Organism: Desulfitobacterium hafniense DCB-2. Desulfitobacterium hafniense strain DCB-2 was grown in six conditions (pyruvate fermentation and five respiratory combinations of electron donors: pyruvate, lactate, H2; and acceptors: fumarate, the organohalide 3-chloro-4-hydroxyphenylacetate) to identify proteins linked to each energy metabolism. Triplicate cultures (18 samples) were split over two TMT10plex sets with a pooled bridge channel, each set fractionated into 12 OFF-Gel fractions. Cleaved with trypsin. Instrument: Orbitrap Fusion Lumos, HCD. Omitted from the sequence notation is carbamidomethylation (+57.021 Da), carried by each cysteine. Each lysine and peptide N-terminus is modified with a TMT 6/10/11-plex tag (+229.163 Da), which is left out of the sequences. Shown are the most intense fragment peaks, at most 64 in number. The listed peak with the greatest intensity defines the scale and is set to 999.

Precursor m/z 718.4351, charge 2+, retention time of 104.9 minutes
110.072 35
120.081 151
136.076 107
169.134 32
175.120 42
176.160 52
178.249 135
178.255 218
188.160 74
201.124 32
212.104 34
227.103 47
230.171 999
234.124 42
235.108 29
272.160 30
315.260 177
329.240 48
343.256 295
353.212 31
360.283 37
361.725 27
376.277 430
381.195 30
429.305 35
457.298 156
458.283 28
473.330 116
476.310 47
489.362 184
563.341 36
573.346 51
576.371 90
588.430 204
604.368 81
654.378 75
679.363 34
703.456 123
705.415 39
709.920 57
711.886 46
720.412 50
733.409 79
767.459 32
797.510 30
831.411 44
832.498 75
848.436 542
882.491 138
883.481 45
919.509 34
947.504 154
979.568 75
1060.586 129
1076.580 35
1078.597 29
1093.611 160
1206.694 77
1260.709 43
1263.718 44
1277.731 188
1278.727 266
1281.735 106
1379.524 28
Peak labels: 376.28 -> y1 | 489.36 -> y2 | 588.43 -> y3 | 703.46 -> y4 | 832.50 -> y5 | 979.57 -> y6 | 1093.61 -> y7 | 343.26 -> b1 | 457.30 -> b2 | 604.37 -> b3 | 733.41 -> b4 | 848.44 -> b5 | 947.50 -> b6 | 1060.59 -> b7 | 1076.58 -> y7-NH3 | 831.41 -> b5-NH3 | 315.26 -> a1 | 429.31 -> a2 | 576.37 -> a3 | 705.42 -> a4 | 919.51 -> a6 | 709.92 -> precursor-NH3(2+) | 120.08 -> Imm-F | 230.17 -> tag ion
Hits:
#1 LNFEDVLK - 99%
Modified residues: only the fixed ones | Molecular formula: C61[13C]8H112N12[15N]2O18 | Monoisotopic mass: 1434.8488 Da | Error: +4.8 ppm | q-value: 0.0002 | Protein match: Tyrosine--tRNA ligase (tyrS, B8FP71) | Position in protein: 133-140